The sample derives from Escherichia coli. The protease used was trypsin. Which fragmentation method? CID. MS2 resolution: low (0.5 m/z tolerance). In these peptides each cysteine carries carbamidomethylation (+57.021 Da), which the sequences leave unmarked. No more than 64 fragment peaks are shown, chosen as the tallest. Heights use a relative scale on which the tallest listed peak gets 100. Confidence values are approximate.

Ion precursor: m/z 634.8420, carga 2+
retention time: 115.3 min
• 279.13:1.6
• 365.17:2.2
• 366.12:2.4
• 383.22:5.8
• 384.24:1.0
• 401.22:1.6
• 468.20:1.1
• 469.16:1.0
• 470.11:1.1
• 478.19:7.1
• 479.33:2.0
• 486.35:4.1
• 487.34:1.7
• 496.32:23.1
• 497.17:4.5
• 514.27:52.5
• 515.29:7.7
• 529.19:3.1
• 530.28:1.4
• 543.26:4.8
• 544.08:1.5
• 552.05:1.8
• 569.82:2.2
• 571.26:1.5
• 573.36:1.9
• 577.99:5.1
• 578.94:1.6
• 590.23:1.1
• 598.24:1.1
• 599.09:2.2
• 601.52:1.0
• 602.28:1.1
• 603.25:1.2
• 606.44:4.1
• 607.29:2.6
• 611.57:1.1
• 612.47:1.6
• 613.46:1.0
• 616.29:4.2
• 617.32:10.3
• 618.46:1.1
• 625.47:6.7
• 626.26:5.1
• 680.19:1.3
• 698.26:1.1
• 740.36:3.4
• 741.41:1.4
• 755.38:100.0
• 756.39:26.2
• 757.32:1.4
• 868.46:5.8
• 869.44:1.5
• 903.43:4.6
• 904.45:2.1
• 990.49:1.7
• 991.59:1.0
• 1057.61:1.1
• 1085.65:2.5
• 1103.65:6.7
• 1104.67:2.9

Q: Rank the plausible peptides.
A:
* SLSLLPEYSLF 99%

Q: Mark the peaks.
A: [(366.12, "y3"), (383.22, "b4-H2O"), (384.24, "b4-H2O iso1"), (486.35, "a5"), (496.32, "b5-H2O"), (497.17, "b5-H2O iso1"), (514.27, "b5"), (515.29, "b5 iso1"), (529.19, "y4"), (530.28, "y4 iso1"), (740.36, "b7"), (741.41, "b7 iso1"), (755.38, "y6"), (756.39, "y6 iso1"), (868.46, "y7"), (869.44, "y7 iso1"), (903.43, "b8"), (904.45, "b8 iso1"), (1085.65, "b10-H2O"), (1103.65, "b10"), (1104.67, "b10 iso1")]

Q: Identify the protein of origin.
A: Uncharacterized protein YkgG (ykgG, P77433), residues 155 to 165.

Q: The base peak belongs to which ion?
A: The m/z 755.38 peak is y6, meaning the last 6 residues (PEYSLF), charge 1+.